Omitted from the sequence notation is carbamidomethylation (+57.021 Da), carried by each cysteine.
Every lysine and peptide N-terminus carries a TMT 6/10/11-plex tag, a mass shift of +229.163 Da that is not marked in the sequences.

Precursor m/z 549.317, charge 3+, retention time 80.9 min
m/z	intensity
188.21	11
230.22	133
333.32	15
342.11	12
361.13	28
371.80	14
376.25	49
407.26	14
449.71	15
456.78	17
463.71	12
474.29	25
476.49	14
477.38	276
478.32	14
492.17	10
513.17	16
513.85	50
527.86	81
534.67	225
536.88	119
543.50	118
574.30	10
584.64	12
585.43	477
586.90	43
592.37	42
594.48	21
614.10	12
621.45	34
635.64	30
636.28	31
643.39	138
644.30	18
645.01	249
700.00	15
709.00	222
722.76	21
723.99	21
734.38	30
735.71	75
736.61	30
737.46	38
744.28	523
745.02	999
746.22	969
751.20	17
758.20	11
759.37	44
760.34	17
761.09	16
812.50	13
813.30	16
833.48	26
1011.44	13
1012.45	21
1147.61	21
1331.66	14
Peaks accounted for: y2-H2O(2+) 230.22 | b1 361.13 | y1 376.25 | b2 474.29 | y2 477.38 | y2 M+1 478.32 | parent-H2O(3+) 543.50 | b8(2+) 585.43 | y8(2+) 586.90 | b3 621.45 | y9(2+) 643.39 | b4 734.38 | b5 833.48
Candidates, best first:
  MLFLVAQDTK plus a sodium ion in place of a proton (+21.982 Da), site not determined (40%)

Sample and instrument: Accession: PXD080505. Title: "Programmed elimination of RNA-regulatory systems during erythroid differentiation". Species listed for the study: Homo sapiens and Mus musculus. The sample: material: sorted blood reticulocytes; method: TMT multiplexed, SPS-MS3 with FAIMS; fraction: BPRP fraction 11. Enzyme used for proteolysis: trypsin. Fragmented using CID. Fragment m/z values are accurate only to about 0.5.